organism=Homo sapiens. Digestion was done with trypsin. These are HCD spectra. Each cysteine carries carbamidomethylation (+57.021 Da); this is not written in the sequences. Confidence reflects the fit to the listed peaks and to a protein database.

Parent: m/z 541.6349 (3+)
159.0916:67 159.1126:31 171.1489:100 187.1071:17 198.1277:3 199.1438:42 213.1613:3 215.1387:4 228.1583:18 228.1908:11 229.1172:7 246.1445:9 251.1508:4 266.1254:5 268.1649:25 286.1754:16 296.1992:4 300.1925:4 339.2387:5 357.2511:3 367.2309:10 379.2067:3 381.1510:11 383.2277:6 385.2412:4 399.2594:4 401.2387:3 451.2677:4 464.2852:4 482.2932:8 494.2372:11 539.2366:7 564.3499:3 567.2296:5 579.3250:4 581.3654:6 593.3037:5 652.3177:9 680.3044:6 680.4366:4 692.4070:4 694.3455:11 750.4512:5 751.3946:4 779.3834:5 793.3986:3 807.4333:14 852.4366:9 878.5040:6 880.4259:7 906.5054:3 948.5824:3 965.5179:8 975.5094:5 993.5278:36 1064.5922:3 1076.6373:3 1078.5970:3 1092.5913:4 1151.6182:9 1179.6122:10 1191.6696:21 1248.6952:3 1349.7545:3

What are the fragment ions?
y2: 246.1445
b2: 199.1438
b3: 286.1754
b4: 385.2412
b9: 948.5824
b10: 1076.6373
b11: 1191.6696
y2-NH3: 229.1172
b3-H2O: 268.1649
b4-H2O: 367.2309
b6-H2O: 581.3654
b7-H2O: 680.4366
a2: 171.1489
a4: 357.2511
internal VS-CO: 159.1126
internal VS: 187.1071
internal VL: 213.1613
internal LT: 215.1387
internal LH: 251.1508
internal HQ: 266.1254
internal SVL: 300.1925
internal LHQ: 379.2067
internal HQD: 381.1510
internal VSVL: 399.2594
internal SVLT: 401.2387
internal TVLH: 451.2677
internal LHQD: 494.2372
internal HQDW: 567.2296
immonium W: 159.0916

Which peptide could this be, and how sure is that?
  VVSVLTVLHQDWLN (99%)

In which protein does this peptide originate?
Immunoglobulin gamma-1 heavy chain (P0DOX5), residues 304 to 317 (shared; other genes: 3).